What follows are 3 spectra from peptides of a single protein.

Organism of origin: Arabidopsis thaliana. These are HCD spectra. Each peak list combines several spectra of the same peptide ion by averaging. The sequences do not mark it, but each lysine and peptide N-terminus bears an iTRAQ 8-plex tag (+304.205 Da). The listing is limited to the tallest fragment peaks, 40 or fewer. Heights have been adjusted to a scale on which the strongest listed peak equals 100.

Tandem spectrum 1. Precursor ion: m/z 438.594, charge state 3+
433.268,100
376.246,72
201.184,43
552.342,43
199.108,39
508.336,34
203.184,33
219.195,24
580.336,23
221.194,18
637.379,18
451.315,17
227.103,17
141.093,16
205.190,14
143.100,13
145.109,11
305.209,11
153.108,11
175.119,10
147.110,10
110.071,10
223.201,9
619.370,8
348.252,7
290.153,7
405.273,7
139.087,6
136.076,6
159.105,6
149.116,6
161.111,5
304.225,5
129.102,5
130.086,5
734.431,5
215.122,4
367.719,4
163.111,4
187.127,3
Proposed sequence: AGFPEGK [secure, 99%]
Labelled peaks:
b2: 433.27
b1: 376.25
a3: 552.34
internal PE-CO: 199.11
y2: 508.34
b3: 580.34
y3: 637.38
y1: 451.32
internal PE: 227.10
cleaved tag: 305.21
y3-H2O: 619.37
a1: 348.25
a2: 405.27
y4: 734.43
y4^2: 367.72

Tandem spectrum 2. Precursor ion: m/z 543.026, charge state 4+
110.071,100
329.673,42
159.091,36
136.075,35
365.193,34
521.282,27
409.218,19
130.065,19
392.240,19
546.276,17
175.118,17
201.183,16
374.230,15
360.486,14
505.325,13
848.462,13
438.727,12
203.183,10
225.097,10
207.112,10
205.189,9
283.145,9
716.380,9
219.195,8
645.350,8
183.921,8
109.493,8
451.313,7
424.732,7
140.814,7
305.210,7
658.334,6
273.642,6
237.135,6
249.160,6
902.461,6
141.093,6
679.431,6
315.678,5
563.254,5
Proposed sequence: SEHAFYLDWAVHSFR [secure, 99%]
Labelled peaks:
imm H: 110.07
b3^2: 329.67
imm W: 159.09
imm Y: 136.08
b4^2: 365.19
b2: 521.28
y3: 409.22
b1: 392.24
y4: 546.28
y1: 175.12
b5^2: 438.73
internal HS: 225.10
y6: 716.38
y5: 645.35
cleaved tag: 305.21
b3: 658.33
y4^2: 273.64
internal VH: 237.14
y7: 902.46

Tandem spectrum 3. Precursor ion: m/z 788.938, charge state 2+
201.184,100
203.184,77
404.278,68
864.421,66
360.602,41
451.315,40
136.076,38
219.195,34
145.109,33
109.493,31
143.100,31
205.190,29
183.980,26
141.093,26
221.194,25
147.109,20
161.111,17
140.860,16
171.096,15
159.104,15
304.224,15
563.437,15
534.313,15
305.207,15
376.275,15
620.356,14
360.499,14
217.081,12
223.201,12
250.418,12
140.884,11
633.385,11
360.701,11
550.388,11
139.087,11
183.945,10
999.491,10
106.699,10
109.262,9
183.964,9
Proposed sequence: VSEEDYVK [secure, 99%]
Labelled peaks:
b1: 404.28
b5: 864.42
y1: 451.32
imm Y: 136.08
cleaved tag: 305.21
a1: 376.28
b3: 620.36
y2: 550.39

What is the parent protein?
5-methyltetrahydropteroyltriglutamate--homocysteine methyltransferase 1 (MS1, O50008).

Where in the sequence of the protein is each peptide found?
AGFPEGK (280-286), VSEEDYVK (458-465), SEHAFYLDWAVHSFR (618-632).

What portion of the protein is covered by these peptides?
The covered part amounts to 30 of 765 residues (4%).